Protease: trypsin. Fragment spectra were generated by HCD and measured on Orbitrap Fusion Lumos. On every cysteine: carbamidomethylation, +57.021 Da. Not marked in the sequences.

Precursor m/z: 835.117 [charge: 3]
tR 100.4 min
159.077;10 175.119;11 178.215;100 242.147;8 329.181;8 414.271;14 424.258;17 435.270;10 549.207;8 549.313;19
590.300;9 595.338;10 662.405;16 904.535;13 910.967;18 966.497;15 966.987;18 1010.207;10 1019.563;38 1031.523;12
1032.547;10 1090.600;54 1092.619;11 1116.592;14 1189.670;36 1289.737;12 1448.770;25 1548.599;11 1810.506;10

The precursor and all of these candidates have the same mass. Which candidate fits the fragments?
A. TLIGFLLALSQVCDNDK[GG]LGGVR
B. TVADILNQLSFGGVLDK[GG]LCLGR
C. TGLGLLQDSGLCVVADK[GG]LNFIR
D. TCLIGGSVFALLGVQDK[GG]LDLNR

Answer: C (TGLGLLQDSGLCVVADK[GG]LNFIR).

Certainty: confident, 99%
Peaks accounted for: b(2) 159.077 | y(1) 175.119 | b(4) 329.181 | b(5)-H2O 424.258 | y(3) 435.270 | y(4) 549.313 | y(9)^2 595.338 | y(5) 662.405 | y(6) 904.535 | y(15)^2 910.967 | y(7) 1019.563 | y(8) 1090.600 | y(19)^2 1116.592 | y(9) 1189.670 | y(11) 1448.770